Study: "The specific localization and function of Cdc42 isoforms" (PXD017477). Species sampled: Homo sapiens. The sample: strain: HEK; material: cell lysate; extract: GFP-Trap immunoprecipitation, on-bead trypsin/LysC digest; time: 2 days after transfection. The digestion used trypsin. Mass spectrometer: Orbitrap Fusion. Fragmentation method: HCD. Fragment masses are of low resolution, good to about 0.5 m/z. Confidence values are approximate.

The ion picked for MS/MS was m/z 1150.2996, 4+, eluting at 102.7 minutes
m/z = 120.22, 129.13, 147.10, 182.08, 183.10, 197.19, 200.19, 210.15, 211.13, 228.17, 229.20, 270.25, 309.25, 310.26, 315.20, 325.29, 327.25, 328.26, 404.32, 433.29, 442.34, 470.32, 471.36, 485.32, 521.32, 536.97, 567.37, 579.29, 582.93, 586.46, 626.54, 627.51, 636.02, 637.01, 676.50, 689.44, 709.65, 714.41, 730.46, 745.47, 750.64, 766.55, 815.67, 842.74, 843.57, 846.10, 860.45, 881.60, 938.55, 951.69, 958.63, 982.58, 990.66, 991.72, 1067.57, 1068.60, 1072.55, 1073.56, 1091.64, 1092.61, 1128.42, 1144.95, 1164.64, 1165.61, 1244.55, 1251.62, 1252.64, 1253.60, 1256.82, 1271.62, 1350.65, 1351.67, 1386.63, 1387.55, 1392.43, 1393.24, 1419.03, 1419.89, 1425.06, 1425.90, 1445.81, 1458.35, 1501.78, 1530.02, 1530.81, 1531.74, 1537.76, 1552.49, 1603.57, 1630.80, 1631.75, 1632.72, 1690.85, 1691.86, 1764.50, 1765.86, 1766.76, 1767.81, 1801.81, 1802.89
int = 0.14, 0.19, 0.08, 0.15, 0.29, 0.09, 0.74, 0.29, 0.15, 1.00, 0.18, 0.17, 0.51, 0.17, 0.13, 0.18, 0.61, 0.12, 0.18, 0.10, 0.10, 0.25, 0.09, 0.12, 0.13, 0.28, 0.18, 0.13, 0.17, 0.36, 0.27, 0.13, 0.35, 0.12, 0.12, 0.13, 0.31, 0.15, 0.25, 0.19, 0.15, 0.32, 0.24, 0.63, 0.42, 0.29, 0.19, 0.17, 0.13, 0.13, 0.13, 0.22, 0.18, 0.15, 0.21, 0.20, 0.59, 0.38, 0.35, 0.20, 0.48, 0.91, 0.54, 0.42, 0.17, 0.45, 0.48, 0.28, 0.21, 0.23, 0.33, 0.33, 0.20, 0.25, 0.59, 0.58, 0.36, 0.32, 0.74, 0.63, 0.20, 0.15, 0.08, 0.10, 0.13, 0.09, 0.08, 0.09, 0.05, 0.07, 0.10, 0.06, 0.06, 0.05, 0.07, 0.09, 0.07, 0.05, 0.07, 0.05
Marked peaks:
120.22,F immonium
129.13,y1-H2O
147.10,y1
200.19,a2
210.15,b2-H2O
228.17,b2
309.25,b3-H2O
327.25,b3
521.32,b5
536.97,y9++
745.47,y6
846.10,y14++
860.45,y7
990.66,b9-NH3
1072.55,y9
1073.56,y9 iso1
1091.64,y18++
1144.95,b21++
1256.82,y21++
1387.55,y23++
1392.43,y36+++ or y37-H3PO4+++
1445.81,b26-H2O++
1530.02,y26++
1603.57,y27++
1801.81,y15-H2O
Peptide: QVVPPFKPNISGEFGLDNFDSQFTNEPVQLT(ph)PDDDDIVRK (fairly high, 90%)
Formula: C202H306N51O70P | Calculated monoisotopic mass: 4597.1690 Da | Bond coverage: 14 of 39 | Source protein: Protein kinase C iota type (PRKCI, P41743)